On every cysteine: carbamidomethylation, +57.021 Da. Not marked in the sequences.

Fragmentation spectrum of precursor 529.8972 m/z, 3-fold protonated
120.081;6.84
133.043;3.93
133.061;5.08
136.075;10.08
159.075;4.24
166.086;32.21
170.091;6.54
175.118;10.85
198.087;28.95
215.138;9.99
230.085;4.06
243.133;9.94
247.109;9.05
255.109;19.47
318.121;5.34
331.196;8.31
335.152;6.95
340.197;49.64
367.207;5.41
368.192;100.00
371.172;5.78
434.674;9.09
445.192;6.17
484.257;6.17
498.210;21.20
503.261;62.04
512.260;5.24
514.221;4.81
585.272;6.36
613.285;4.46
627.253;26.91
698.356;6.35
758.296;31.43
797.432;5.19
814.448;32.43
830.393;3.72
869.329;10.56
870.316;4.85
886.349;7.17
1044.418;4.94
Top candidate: LESDVSAQMEYCR
Confidence: 99%
Modified residues: only the fixed ones; Formula: C64H102N18O25S2; Error: -0.5 ppm; Explained intensity: 30%; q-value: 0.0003; Source protein: Fibrinogen beta chain (FGB, P02675); Position in protein: 212-224; Neutral mass: 1586.670 Da; Order not fixed by the main ion series: L1-E2, S3-D4, S6-A7
Marked peaks:
ion	m/z
Imm-C(cam)	133.043
Imm-Y	136.075
y1	175.118
a2	215.138
b2	243.133
y2-NH3	318.121
y2	335.152
y6-H2O²⁺	434.674
b4	445.192
y3	498.210
b6-H2O	613.285
y4	627.253
y5	758.296
b8	830.393
y6-NH3	869.329
y6	886.349
y8	1044.418

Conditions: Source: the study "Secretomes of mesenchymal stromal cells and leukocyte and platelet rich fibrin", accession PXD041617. Source species: Homo sapiens. Sample details: material: L-PRF conditioned medium; extract: conditioned medium, 3 kDa ultrafiltration. Digestion was done with trypsin. Data were collected with HCD fragmentation on LTQ Orbitrap Elite.